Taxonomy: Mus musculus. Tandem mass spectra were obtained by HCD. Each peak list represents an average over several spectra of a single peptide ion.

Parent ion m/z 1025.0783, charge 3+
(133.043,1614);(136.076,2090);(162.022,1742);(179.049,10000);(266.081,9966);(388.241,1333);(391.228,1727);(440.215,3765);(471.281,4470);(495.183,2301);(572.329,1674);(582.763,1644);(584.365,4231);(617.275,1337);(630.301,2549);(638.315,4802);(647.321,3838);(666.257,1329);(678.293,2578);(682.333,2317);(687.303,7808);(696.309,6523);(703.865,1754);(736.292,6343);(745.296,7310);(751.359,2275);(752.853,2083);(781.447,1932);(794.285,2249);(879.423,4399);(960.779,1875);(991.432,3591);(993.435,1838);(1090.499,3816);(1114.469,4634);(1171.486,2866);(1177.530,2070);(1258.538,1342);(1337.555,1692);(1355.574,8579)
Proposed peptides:
1. (itraq4)-SRT(ph)LS(ph)QSS(ph)ESGTLPSGPPGHTMEVSC(cam) (confidence 0.20)
2. (itraq4)-SRT(ph)LS(ph)QSSES(ph)GTLPSGPPGHTMEVSC(cam) (confidence 0.15)
3. (itraq4)-SRT(ph)LS(ph)QS(ph)SESGTLPSGPPGHTMEVSC(cam) (confidence 0.10)
4. (itraq4)-SRT(ph)LS(ph)QSSESGT(ph)LPSGPPGHTMEVSC(cam) (confidence 0.10)
Positional isomers that this scan does not fully resolve.
Annotation under the best match: imm C(cam) = 133.04 | y(1) = 179.05 | y(2) = 266.08 | b(2) = 388.24 | b(6)-H3PO4(2+) = 440.22 | b(3)-H3PO4 = 471.28 | b(4)-H3PO4 = 584.37 | y(13)(2+) = 678.29 | b(4) = 682.33 | b(5)-H3PO4 = 751.36 | b(12)-H2O(2+) = 794.29 | b(6)-H3PO4 = 879.42 | y(10) = 1114.47 | y(11) = 1171.49 | y(12) = 1258.54 | y(13)-H2O = 1337.56 | y(13) = 1355.57